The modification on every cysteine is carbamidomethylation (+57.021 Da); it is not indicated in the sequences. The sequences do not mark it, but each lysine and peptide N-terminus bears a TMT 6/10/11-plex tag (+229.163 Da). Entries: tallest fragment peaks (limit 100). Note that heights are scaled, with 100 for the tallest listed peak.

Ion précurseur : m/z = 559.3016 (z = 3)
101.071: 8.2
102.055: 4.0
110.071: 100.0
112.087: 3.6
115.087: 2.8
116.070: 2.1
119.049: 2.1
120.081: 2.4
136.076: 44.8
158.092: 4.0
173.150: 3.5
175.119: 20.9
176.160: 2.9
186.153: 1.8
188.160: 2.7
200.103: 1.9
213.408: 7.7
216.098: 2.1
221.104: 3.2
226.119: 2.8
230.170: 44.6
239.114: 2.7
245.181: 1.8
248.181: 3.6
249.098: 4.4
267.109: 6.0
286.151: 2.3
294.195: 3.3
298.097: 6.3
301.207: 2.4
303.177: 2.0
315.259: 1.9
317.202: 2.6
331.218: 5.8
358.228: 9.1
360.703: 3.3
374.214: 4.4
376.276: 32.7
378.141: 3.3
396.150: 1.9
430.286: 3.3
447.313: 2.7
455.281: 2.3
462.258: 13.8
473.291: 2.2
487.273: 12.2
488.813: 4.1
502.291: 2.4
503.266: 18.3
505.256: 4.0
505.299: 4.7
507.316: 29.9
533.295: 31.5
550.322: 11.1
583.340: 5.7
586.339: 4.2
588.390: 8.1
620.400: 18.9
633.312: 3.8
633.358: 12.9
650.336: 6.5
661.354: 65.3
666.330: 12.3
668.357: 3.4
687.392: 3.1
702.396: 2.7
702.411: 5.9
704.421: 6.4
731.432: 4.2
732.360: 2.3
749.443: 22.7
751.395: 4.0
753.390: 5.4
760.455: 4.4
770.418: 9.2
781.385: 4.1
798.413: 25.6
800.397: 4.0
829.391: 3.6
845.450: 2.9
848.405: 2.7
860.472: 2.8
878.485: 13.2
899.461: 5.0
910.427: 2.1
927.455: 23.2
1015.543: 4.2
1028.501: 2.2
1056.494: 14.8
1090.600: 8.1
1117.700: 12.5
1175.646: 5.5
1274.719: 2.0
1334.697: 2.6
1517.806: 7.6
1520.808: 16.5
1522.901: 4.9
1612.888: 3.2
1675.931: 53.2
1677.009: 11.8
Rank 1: TMAQHEELMK
Chance of being right: 0.99
Close rivals: none close
Chemical formula: C66[13C]8H124N16[15N]2O21S2
Theoretical neutral mass: 1674.8839 Da
Intensity explained: 55%
Cleavages seen: 9 of 9
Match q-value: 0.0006
Source protein: Nucleoprotein TPR (TPR, P12270)
Residues: 1255-1264
Measured neutral mass: 1674.883 Da
Order taken from the database: none
Fragment ions:
ion	m/z
immonium Q	101.07
immonium E	102.06
immonium H	110.07
AQ internal	200.10
cleaved tag	230.17
HE-CO internal	239.11
HE-H2O internal	249.10
HE internal	267.11
b1	331.22
y1	376.28
HEE-H2O internal	378.14
HEE internal	396.15
b2	462.26
a3	505.30
y2	507.32
b3	533.30
y3	620.40
a4	633.36
b4	661.35
y4-H2O	731.43
y4	749.44
a5	770.42
b5-NH3	781.39
b5	798.41
y5-H2O	860.47
y5	878.49
a6	899.46
b6-NH3	910.43
b6	927.46
y6	1015.54
a7	1028.50
b7	1056.49

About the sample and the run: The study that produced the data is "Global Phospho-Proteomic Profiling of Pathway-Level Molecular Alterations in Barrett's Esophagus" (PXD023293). The sample material stems from Homo sapiens. Conditions of this sample: material: esophageal biopsy; multiplexed: Barrett's esophagus, paired adjacent normal and non-Barrett's control biopsies. Digestion of the proteins employed trypsin. Instrument for these spectra: Q Exactive HF-X. Fragment peaks have been charge-reduced to 1+ wherever their charge could be determined.